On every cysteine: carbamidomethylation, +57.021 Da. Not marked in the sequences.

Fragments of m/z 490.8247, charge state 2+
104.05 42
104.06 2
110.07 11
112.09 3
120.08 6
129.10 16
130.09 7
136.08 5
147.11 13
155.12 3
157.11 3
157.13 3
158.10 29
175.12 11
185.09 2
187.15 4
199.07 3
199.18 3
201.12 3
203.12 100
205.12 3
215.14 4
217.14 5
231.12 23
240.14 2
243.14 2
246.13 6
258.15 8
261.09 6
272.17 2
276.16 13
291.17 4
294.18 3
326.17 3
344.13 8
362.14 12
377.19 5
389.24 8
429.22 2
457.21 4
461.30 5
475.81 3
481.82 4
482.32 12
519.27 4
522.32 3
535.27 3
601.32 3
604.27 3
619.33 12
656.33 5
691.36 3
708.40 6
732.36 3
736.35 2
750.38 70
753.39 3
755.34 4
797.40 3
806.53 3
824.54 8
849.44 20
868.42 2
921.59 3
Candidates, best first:
#1 RPVLQVLR, probability 40%
Observed mass: 979.635 Da
Assigned peaks:
112.09: imm(R-NH3)
157.11: y1-H2O+
175.12: y1+
481.82: prec-H2O++
482.32: prec-NH3++
806.53: b7+
824.54: y7+

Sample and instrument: The sample was sourced from Homo sapiens. Conditions of this sample: strain: MDA-MB-231; material: cells; genotype: stable expression of Flag-UFL1; treatment: MG132; anti-Flag pull-down of Flag-UFL1; time: 6 h MG132; extract: anti-Flag immunoprecipitate, in-gel tryptic digest. Digested with trypsin. Fragment spectra were generated by HCD and measured on Q Exactive.